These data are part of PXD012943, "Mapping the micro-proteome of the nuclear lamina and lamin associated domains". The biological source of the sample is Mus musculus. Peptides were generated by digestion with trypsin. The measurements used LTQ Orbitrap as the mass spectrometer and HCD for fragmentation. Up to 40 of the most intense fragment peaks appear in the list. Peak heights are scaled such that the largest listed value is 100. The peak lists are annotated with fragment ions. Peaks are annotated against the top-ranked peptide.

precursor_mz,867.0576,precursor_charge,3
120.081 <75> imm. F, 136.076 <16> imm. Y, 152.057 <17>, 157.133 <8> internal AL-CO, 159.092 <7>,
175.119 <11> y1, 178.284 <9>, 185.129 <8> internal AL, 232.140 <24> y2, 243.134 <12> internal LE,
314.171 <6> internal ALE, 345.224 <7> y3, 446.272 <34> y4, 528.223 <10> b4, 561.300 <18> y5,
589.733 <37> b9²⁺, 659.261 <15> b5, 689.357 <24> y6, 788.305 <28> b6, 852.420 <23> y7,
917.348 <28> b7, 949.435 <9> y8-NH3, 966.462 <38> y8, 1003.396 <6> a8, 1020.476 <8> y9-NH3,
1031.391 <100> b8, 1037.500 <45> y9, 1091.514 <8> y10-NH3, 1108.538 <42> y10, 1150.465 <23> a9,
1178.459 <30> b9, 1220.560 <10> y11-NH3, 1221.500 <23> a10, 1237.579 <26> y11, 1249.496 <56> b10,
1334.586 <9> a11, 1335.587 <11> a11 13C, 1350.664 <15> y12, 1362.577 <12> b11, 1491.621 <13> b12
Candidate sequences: {"[-17.0265]-QMREMEENFALEAANYQDTIGR": 0.99}
Formula: C109H167N31O39S2 | Mass error: +1.2 ppm | Backbone bonds with an ion: 18 of 21 | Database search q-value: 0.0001 | From protein: Vimentin (Vim, P20152) | Location: 343-364 | Taxon: Mus musculus | Neutral mass: 2598.151 Da | Residues the ladder does not order: Q1-E4